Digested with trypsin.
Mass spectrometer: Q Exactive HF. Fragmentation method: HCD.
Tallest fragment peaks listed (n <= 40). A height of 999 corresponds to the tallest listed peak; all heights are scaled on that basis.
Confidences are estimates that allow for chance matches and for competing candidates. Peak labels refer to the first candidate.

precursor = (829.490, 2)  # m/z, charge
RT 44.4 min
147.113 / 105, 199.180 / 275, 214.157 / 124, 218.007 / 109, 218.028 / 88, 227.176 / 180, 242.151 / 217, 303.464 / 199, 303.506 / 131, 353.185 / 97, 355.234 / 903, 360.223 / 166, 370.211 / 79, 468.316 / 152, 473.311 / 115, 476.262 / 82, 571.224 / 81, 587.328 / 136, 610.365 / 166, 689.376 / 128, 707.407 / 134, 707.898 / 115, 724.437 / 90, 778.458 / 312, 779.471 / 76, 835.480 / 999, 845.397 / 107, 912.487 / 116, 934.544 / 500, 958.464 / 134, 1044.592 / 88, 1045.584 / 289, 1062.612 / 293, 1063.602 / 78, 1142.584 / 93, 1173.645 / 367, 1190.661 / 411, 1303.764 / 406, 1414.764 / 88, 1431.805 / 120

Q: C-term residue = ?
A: K (lysine).

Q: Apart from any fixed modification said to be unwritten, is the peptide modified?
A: No.

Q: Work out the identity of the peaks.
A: 147.113 -> y1, 360.223 -> y3, 473.311 -> y4, 610.365 -> y5, 778.458 -> y7, 835.480 -> y8, 934.544 -> y9, 1062.612 -> y10, 1190.661 -> y11, 1303.764 -> y12, 1431.805 -> y13, 227.176 -> b2, 355.234 -> b3, 468.316 -> b4, 724.437 -> b6, 1045.584 -> y10-NH3, 1173.645 -> y11-NH3, 587.328 -> y11-NH3 2+, 1414.764 -> y13-NH3, 707.898 -> y13-NH3 2+, 707.407 -> b6-NH3, 199.180 -> a2, 214.157 -> int IQ-CO, 242.151 -> int IQ, 370.211 -> int QIQ

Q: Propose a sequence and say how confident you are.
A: IIQIQQVGPAHLNVK
Chance of being right: 99%

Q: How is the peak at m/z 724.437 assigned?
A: Peak m/z 724.437 -> b6: the first 6 residues (IIQIQQ), charge 1+.

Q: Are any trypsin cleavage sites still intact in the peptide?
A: Missed sites: 0.

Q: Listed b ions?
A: b2, b3, b4 and b6.